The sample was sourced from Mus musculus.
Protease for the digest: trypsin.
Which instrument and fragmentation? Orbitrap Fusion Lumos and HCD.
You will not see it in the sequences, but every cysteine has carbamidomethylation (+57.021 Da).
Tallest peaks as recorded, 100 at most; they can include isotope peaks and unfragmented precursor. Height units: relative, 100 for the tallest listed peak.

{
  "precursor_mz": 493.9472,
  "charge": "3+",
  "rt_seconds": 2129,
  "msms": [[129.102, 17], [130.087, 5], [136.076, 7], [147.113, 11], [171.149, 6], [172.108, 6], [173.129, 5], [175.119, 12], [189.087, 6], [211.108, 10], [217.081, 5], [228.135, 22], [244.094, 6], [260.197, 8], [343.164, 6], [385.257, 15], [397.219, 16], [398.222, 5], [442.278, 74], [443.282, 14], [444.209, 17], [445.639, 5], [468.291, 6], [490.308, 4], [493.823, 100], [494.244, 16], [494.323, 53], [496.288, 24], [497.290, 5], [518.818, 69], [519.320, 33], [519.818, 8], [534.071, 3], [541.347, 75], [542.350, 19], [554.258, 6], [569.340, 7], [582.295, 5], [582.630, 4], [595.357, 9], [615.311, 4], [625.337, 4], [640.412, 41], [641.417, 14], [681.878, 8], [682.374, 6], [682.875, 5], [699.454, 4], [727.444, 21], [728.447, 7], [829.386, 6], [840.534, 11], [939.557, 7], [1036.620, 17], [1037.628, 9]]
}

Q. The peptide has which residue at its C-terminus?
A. Arginine, symbol R.

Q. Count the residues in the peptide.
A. 13 residues in total.

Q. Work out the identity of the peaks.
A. {"175.12": "y1 +R", "385.26": "y3 +PI", "442.28": "y4 +G", "541.35": "y5 +V", "640.41": "y6 +V", "1036.62": "y9 +PGK(+114.04)", "518.82": "y9 2+", "569.34": "y10 2+ +T", "228.14": "b2 +VQ", "343.16": "b3 +D", "444.21": "b4 +T", "681.88": "y12-H2O 2+", "211.11": "b2-NH3", "189.09": "DT-CO internal", "217.08": "DT internal", "244.09": "QD internal", "397.22": "PGK(+114.04) internal", "496.29": "PGK(+114.04)V internal", "595.36": "PGK(+114.04)VV internal", "398.22": "PGK(+114.04) internal isotope", "443.28": "y4 isotope", "497.29": "PGK(+114.04)V internal isotope", "519.32": "y9 2+ isotope", "519.82": "y9 2+ 2nd isotope", "542.35": "y5 isotope", "641.42": "y6 isotope", "682.37": "y12-H2O 2+ isotope", "682.88": "y12-H2O 2+ 2nd isotope", "1037.63": "y9 isotope"}

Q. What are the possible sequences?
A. VQDTPGK(+114.04)VVGPIR
Probability: 0.99

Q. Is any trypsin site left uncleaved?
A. No, none.

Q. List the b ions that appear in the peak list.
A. b2, b3 and b4.

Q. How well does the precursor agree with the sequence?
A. The theoretical value, m/z 493.9475, yields a relative error of -0.5 ppm.